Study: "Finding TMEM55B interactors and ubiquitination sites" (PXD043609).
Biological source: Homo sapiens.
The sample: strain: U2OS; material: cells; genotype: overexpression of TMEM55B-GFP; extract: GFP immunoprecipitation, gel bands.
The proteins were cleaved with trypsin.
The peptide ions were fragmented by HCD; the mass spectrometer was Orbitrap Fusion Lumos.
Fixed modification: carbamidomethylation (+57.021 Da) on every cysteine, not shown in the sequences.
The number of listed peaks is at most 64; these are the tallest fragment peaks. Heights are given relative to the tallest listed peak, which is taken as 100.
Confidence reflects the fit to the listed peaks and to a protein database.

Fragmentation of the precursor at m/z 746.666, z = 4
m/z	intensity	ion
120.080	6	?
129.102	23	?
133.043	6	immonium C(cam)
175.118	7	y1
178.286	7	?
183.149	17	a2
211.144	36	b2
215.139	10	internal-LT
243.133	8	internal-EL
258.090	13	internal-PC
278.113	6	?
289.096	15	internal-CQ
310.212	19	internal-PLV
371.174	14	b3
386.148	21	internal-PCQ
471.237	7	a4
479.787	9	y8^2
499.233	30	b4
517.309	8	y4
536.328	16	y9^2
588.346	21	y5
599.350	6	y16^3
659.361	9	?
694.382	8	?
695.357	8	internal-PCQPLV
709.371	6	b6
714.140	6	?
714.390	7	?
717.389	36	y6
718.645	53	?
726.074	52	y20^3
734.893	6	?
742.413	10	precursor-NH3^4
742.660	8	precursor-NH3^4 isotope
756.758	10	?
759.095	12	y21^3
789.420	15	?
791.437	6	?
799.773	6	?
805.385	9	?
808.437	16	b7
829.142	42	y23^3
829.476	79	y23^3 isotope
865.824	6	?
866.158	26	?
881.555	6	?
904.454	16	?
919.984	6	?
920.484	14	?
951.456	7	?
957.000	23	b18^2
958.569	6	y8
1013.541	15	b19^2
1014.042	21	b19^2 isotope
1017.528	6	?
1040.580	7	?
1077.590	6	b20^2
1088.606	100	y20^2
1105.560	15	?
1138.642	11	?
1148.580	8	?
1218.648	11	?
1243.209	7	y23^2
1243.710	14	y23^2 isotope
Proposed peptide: LPCQPLVPGPELRPSAAELKLEALTQR (prob. 99%)
Formula: C132H223N37O39S
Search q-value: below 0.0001
Source protein: LIM domain-containing protein 1 (LIMD1, Q9UGP4)
Protein's organism: Homo sapiens
Order not shown by the fragments: L1-P2, P5-L6, P8-E11, L12-E18, L24-Q26